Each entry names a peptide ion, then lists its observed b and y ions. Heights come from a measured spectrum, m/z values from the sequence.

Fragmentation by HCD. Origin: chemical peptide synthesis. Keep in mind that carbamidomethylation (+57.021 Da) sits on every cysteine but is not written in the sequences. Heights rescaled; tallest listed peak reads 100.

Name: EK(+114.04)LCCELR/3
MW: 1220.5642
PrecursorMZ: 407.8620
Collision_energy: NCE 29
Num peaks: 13
175.119 38 y1+
243.140 3 b3++
288.203 68 y2+
289.142 5 y4++
369.157 9 y5++
372.188 11 b2+
403.170 2 b5++
417.246 57 y3+
425.699 3 y6++
485.272 12 b3+
577.276 100 y4+
737.307 44 y5+
850.391 19 y6+

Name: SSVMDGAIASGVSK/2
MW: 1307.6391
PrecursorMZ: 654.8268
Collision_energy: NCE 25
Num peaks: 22
147.113 9 y1+
175.071 13 b2+
234.145 18 y2+
274.140 47 b3+
390.235 9 y4+
405.180 13 b4+
477.267 21 y5+
518.261 11 y11++
520.207 12 b5+
548.304 45 y6+
567.795 18 y12++
611.311 3 y13++
648.266 7 b7+
661.388 41 y7+
732.425 15 y8+
761.350 7 b8+
789.446 61 y9+
904.473 100 y10+
1035.514 89 y11+
1075.509 5 b12+
1134.582 9 y12+
1162.541 4 b13+

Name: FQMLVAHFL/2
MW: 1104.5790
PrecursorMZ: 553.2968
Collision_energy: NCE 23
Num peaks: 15
276.134 77 b2+
279.170 6 y2+
407.175 17 b3+
414.215 4 b7++
416.229 10 y3+
479.763 5 y8++
487.266 16 y4+
487.749 3 b8++
520.259 6 b4+
586.335 20 y5+
619.327 3 b5+
699.419 28 y6+
827.423 4 b7+
830.459 100 y7+
958.518 4 y8+

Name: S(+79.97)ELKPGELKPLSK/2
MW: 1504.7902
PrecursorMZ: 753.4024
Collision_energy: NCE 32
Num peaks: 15
147.113 2 y1+
234.145 9 y2+
297.048 6 b2+
410.132 9 b3+
444.282 31 y4+
484.792 5 y9++
548.840 22 y10++
572.377 4 y5+
605.382 6 y11++
669.903 2 y12++
685.461 5 y6+
871.525 4 y8+
968.578 100 y9+
1062.523 3 b9+
1096.672 10 y10+

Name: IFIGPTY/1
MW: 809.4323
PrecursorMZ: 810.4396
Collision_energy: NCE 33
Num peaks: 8
182.081 6 y1+
261.160 61 b2+
283.129 27 y2+
380.182 100 y3+
431.265 5 b4+
437.203 67 y4+
550.287 20 y5+
697.356 5 y6+

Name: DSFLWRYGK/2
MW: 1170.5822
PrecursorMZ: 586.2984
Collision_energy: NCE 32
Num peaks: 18
147.113 7 y1+
203.066 17 b2+
204.134 11 y2+
350.135 28 b3+
355.193 3 y5++
367.198 11 y3+
411.735 16 y6++
463.219 5 b4+
485.269 35 y7++
523.299 25 y4+
528.785 22 y8++
649.298 1 b5+
709.378 100 y5+
805.399 9 b6+
822.462 59 y6+
968.462 3 b7+
969.531 16 y7+
1025.484 4 b8+

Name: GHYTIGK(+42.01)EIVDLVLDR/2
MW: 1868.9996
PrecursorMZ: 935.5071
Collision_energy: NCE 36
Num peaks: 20
175.119 34 y1+
195.088 100 b2+
290.146 2 y2+
358.151 39 b3+
403.230 5 y3+
459.199 18 b4+
502.298 4 y4+
572.283 2 b5+
615.382 40 y5+
629.304 1 b6+
730.409 6 y6+
799.410 2 b7+
829.478 7 y7+
942.562 10 y8+
1071.604 10 y9+
1241.710 8 y10+
1298.731 35 y11+
1411.816 12 y12+
1512.863 13 y13+
1675.927 6 y14+